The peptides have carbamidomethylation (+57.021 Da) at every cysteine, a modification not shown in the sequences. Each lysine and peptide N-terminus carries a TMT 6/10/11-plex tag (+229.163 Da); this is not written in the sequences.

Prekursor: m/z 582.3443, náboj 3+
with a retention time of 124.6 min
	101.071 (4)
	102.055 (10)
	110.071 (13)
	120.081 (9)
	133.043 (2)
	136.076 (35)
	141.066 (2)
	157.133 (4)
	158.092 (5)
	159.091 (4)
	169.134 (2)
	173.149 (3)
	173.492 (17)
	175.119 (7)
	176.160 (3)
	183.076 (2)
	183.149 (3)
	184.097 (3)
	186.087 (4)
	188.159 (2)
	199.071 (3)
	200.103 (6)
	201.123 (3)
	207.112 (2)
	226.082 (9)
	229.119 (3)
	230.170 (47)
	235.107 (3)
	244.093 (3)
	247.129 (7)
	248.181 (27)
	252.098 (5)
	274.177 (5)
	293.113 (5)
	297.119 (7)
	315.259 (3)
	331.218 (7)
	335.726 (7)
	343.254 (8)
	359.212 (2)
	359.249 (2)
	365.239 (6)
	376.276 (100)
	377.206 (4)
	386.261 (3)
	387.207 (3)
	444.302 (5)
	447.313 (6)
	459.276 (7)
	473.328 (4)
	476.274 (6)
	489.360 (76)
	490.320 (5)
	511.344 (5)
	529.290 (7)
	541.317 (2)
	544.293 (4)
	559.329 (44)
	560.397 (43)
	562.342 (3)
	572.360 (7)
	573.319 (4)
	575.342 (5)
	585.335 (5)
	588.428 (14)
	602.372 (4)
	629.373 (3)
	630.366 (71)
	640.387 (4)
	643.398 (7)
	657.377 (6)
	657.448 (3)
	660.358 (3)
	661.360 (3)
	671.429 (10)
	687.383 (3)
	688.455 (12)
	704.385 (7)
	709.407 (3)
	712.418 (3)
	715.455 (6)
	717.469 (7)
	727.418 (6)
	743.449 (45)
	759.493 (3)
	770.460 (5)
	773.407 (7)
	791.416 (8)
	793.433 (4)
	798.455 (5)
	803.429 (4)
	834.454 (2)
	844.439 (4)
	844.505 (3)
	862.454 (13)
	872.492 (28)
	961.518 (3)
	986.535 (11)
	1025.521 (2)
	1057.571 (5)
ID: TLDALENAQAIK (99%)
Mods: only the fixed ones
Calculated mass: 1744.0136 Da
Explained intensity: 59%
Precursor neutral mass: 1744.011 Da
Residues whose order the peaks leave open: none
Assigned peaks: y1 (376.28), y2 (489.36), b4 (630.37), whole tag (230.17), b5 (743.45), b3 (559.33), y3 (560.40), b6 (872.49), y4 (688.46), b7 (986.54), immonium E (102.06), y4-NH3 (671.43), int EN-H2O (226.08), b1 (331.22), a5 (715.46), int AQ (200.10), int NA-CO (158.09), y9-NH3++ (585.34), b2 (444.30), b8 (1057.57), int NA (186.09), immonium Q (101.07), a4 (602.37), int LD-CO (201.12), int EN (244.09), y5 (759.49), int LD (229.12), b3-H2O (541.32), y1-NH3 (359.25)

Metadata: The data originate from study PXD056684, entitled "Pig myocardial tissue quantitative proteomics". Biological source: Sus scrofa domesticus. The study asks how low cumulative doses of doxorubicin affect the myocardium of pigs with pre-existing left ventricular pressure overload from aortic banding. Sixteen pigs were split into control, doxorubicin, banding and banding plus doxorubicin groups, and the heart tissue was analysed by TMT10plex quantitative proteomics, with groups mixed within each multiplex run. Experimental condition: strain: Large White; material: myocardial tissue. Protein digestion was performed with trypsin. Measured on Orbitrap Fusion (HCD).